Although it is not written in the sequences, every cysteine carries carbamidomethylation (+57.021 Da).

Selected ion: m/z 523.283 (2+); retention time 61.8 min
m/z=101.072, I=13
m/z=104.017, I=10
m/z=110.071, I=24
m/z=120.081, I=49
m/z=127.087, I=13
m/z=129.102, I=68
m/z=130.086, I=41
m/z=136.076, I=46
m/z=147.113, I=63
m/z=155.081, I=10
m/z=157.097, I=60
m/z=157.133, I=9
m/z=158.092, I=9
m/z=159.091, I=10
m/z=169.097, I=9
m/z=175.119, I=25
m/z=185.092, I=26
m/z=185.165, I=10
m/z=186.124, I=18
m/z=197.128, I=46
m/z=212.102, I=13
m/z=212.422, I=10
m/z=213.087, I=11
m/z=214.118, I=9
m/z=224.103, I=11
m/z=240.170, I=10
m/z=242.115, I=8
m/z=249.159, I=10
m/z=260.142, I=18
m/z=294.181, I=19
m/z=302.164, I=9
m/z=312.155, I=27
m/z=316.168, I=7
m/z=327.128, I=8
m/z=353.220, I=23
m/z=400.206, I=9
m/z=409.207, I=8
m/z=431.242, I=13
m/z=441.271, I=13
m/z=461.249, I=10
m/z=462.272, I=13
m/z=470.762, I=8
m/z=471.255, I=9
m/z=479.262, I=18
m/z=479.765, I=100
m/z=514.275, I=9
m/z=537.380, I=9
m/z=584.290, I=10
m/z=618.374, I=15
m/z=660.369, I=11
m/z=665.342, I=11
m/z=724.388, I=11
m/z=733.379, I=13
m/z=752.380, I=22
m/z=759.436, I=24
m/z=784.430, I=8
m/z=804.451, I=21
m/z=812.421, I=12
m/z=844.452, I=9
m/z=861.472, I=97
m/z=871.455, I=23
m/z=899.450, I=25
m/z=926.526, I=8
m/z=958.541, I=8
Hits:
- SPGWRPAFK	0.99
Modifications: none; Calculated monoisotopic mass: 1044.5505 Da; Intensity explained: 61%; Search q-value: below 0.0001; Protein's organism: Mus musculus; Measured neutral mass: 1044.551 Da
Peak labels:
imm(F): 120.081
internal PG-CO: 127.087
y1-H2O+: 129.102
y1-NH3+: 130.086
y1+: 147.113
internal PG: 155.081
a2+: 157.097
imm(W): 159.091
internal PA: 169.097
b2+: 185.092
a3+: 214.118
b3-H2O+: 224.103
b3+: 242.115
y2+: 294.181
internal PAF: 316.168
internal GWR: 400.206
y7++: 431.242
y4+: 462.272
y8-NH3++: 471.255
y8++: 479.765
p-H2O++: 514.275
b5+: 584.290
y5+: 618.374
a7+: 724.388
b7+: 752.380
y6+: 804.451
y7-NH3+: 844.452
y7+: 861.472
a8+: 871.455
b8+: 899.450

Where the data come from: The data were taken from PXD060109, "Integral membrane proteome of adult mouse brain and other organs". The sample under study is from Mus musculus. Recorded for this sample: genotype: wild type; material: intestine; extract: integral membrane fraction (carbonate-extracted); time: adult. Digestion of the proteins employed trypsin.